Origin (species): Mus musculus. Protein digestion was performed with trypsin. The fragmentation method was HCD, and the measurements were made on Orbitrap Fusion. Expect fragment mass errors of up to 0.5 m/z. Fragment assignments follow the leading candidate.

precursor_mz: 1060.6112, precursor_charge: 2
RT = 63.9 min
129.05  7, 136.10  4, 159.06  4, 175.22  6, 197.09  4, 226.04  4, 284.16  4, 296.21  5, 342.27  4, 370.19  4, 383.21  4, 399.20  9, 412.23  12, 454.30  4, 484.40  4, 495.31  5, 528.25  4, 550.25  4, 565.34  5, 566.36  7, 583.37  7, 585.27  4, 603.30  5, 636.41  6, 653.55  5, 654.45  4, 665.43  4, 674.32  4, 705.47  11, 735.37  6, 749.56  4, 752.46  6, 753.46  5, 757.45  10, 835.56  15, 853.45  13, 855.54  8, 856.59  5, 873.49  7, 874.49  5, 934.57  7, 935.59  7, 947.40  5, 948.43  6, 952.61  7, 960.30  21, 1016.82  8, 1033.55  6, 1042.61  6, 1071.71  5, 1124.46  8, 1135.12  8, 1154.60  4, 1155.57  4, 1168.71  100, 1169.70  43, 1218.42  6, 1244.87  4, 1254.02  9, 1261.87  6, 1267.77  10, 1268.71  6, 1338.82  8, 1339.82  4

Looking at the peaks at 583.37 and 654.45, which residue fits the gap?
Gap 71.08: alanine (A), residue mass 71.04.

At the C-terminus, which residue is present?
K = lysine.

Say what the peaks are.
- 129.05: y1-H2O+
- 412.23: y4+
- 484.40: b5+
- 565.34: b6-H2O+
- 566.36: b6-NH3+
- 583.37: b6+
- 636.41: b7-H2O+
- 654.45: b7+
- 705.47: y7+
- 835.56: b9-H2O+
- 853.45: b9+
- 855.54: y9-H2O+
- 873.49: y9+
- 874.49: y9+ 13C
- 934.57: b10-H2O+
- 952.61: b10+
- 1071.71: y11+
- 1168.71: y12+
- 1169.70: y12+ 13C
- 1267.77: y13+
- 1268.71: y13+ 13C
- 1338.82: y14+
- 1339.82: y14+ 13C

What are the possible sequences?
TVSPVVAQAVPPTPAPPVPPAK, very strong

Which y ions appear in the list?
y4, y7, y9, y11, y12, y13 and y14.

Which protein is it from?
Ras association (RalGDS/AF-6) and pleckstrin homology domains 1 (Raph1, F2Z3U3), residues 798 to 819.

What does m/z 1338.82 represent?
The ion y14+ accounts for m/z 1338.82: the last 14 residues (AVPPTPAPPVPPAK), charge 1+.